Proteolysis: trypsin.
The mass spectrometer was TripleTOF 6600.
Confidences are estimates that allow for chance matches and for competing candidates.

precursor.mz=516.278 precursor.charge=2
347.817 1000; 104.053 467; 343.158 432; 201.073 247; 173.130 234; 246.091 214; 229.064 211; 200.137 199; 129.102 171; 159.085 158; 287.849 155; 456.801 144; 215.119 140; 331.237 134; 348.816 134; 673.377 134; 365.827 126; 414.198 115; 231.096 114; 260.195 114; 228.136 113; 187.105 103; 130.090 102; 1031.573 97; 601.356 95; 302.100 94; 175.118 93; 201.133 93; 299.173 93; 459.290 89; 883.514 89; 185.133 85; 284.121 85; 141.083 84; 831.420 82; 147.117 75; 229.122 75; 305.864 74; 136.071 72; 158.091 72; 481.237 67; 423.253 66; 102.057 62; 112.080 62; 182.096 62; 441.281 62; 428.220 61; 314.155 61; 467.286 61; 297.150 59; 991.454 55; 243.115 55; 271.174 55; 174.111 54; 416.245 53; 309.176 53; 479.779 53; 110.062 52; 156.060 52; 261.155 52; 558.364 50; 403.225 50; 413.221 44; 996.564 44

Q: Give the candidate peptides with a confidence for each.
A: MNIDVQALK, 99%

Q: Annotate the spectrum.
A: 104.053 [Imm-M], 129.102 [y1-H2O], 229.064 [b2-NH3], 246.091 [b2], 260.195 [y2], 271.174 [y5-NH3(2+)], 331.237 [y3], 441.281 [y4-H2O], 459.290 [y4], 558.364 [y5], 673.377 [y6]